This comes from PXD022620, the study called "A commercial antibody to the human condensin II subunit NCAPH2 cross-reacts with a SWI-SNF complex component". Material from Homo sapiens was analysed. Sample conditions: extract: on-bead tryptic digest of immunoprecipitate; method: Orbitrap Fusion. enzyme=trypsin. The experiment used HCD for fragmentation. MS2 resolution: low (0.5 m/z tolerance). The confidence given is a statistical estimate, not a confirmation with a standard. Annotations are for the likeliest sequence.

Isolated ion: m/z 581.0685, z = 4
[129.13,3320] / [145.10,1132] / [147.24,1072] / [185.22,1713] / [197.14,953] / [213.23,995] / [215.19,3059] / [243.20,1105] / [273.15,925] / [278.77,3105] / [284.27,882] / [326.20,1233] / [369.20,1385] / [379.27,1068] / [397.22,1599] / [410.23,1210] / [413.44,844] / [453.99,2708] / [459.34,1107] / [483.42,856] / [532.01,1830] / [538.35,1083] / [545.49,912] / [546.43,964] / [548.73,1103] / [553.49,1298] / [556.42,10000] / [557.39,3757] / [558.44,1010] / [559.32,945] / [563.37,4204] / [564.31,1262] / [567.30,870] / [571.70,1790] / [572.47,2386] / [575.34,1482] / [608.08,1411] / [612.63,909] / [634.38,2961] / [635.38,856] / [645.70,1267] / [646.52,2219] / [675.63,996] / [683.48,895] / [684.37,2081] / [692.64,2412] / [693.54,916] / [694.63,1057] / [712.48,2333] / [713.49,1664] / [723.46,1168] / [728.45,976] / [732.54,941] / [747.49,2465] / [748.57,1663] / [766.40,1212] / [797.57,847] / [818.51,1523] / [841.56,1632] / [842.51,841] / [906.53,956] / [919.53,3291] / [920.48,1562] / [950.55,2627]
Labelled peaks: 147.24 (y1 +K); 459.34 (y4 +PSK); 556.42 (y5 +P); 278.77 (y5 2+); 712.48 (y7 +GV); 841.56 (y8 +E); 692.64 (y14 2+); 145.10 (b2 +GS); 273.15 (b3 +Q); 728.45 (b7); 413.44 (b8 2+ +P); 684.37 (b14 2+); 129.13 (y1-H2O); 538.35 (y5-H2O); 369.20 (b4-NH3); 797.57 (y16 2+ or a8); 557.39 (y5 iso1); 842.51 (y8 iso1)
Call: GSQIGREPIGLSGDLEGVPPSKK
Posterior probability: 99%
Modified residues: none | Molecular formula: C100H169N29O34 | Theoretical neutral mass: 2320.2387 Da | Bonds covered: 11 of 22 | Protein match: Isoform 2 of B-cell CLL/lymphoma 7 protein family member A (BCL7A, Q4VC05-2) | Taxon: Homo sapiens | Neutral mass: 2320.245 Da